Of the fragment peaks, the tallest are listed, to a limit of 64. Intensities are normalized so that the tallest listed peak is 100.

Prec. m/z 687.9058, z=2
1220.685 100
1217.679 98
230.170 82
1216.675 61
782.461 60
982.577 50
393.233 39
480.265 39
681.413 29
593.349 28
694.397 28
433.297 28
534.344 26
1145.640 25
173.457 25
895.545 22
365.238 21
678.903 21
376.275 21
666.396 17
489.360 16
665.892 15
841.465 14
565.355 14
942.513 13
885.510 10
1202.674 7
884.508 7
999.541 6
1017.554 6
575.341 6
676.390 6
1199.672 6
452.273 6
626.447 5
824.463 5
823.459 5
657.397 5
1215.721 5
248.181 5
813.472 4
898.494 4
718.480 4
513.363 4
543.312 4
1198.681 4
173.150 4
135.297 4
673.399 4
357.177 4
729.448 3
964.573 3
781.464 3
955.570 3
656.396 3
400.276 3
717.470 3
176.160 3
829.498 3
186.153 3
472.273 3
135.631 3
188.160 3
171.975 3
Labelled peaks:
| m/z | ion |
|---|---|
| 376.275 | y1 |
| 433.297 | y2 |
| 534.344 | y3 |
| 681.413 | y4 |
| 782.461 | y5 |
| 895.545 | y6 |
| 982.577 | y7 |
| 393.233 | b1 |
| 480.265 | b2 |
| 593.349 | b3 |
| 694.397 | b4 |
| 841.465 | b5 |
| 942.513 | b6 |
| 999.541 | b7 |
| 964.573 | y7-H2O |
| 575.341 | b3-H2O |
| 676.390 | b4-H2O |
| 823.459 | b5-H2O |
| 365.238 | a1 |
| 452.273 | a2 |
| 565.355 | a3 |
| 813.472 | a5 |
| 678.903 | p-H2O²⁺ |
| 230.170 | tag ion |
| 824.463 | b5-H2O isotope |
Proposed peptides:
* [TMT6plex]-YSITFTGK[TMT6plex] | 0.99
Molecular formula: C59[13C]8H105N11[15N]2O17; Precursor mass error: +0.7 ppm; Bond coverage: 7 of 7; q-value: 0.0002; Precursor neutral mass: 1373.797 Da; Residues whose order the peaks leave open: none

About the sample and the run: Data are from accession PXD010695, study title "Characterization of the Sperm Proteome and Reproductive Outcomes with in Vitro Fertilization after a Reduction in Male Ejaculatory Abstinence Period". The sample derives from Homo sapiens. Conditions of this sample: material: sperm from semen; clinical group: normal. Digest: trypsin. Mass spectrometer: Orbitrap Fusion. Fragmentation method: HCD.